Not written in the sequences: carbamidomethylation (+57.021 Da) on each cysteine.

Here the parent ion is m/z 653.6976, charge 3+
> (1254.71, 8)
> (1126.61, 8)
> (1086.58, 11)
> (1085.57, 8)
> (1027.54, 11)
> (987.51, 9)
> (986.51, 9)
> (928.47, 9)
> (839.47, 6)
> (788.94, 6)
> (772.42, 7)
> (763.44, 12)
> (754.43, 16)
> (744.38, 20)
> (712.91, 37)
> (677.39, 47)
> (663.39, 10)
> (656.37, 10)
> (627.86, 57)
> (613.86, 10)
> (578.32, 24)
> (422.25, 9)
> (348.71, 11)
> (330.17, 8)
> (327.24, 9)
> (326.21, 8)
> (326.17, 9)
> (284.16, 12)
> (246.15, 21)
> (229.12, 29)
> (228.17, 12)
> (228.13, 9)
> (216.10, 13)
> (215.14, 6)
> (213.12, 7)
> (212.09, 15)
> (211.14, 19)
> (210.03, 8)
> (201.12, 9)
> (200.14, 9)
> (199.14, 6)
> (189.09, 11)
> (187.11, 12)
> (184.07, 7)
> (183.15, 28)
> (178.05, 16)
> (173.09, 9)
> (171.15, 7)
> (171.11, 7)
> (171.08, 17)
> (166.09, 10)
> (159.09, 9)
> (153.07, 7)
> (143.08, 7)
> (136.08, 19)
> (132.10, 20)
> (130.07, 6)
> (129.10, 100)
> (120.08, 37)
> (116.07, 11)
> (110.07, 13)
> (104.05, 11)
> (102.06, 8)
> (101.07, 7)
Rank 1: KVVVDDLRTEVVATSTNL [confident]
Elemental formula: C84H147N23O30 | Theoretical neutral mass: 1958.0684 Da | Error: +1.3 ppm | Share of listed intensity explained: 37% | Bond coverage: 10 of 17
Peak labels:
m/z 102.06: imm(E)
m/z 132.10: y1
m/z 211.14: b2-NH3
m/z 228.13: y2-H2O
m/z 228.17: b2
m/z 229.12: y2-NH3
m/z 246.15: y2
m/z 327.24: b3
m/z 330.17: y3-NH3
m/z 578.32: b10++
m/z 627.86: b11++
m/z 656.37: b6
m/z 677.39: b12++
m/z 712.91: b13++
m/z 754.43: b14-H2O++
m/z 763.44: b14++
m/z 1254.71: b11

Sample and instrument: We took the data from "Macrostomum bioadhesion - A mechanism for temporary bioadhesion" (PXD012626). In terms of species, the sample is from Macrostomum lignano. Experimental condition: strain: DV1; material: tail tissue; extract: deglycosylated. enzyme=Lys-N. Acquired on Q Exactive with HCD.